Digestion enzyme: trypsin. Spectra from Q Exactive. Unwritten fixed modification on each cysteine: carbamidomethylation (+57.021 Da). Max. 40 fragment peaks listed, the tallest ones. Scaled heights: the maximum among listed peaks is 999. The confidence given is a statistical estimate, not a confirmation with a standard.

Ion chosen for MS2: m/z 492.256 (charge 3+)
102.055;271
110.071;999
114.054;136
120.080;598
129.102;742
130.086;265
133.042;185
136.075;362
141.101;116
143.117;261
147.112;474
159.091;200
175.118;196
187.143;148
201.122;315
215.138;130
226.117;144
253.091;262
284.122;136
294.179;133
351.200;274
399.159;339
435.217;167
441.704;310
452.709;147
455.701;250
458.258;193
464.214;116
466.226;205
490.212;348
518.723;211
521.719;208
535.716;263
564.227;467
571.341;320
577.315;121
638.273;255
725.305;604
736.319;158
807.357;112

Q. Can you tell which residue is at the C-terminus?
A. Lysine (K).

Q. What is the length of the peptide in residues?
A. Residue count: 13.

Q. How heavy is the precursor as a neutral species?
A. The calculation (m/z − 1.00728) × 3 returns 1473.746 Da.

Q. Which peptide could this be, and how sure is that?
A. KSELLPADWSSNK
P(correct): 0.99
Lower-ranked matches: n/a

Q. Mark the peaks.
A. 129.10: y1-H2O, 147.11: y1, 571.34: b5, 102.06: imm(E), 130.09: y1-NH3, 159.09: imm(W), 458.26: b4, 435.22: y4, 736.32: y6, 452.71: y8²⁺, 807.36: y7

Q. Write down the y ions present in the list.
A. y1, y4, y6, y7 and y8.

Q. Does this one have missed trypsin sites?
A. 1 missed: after K1.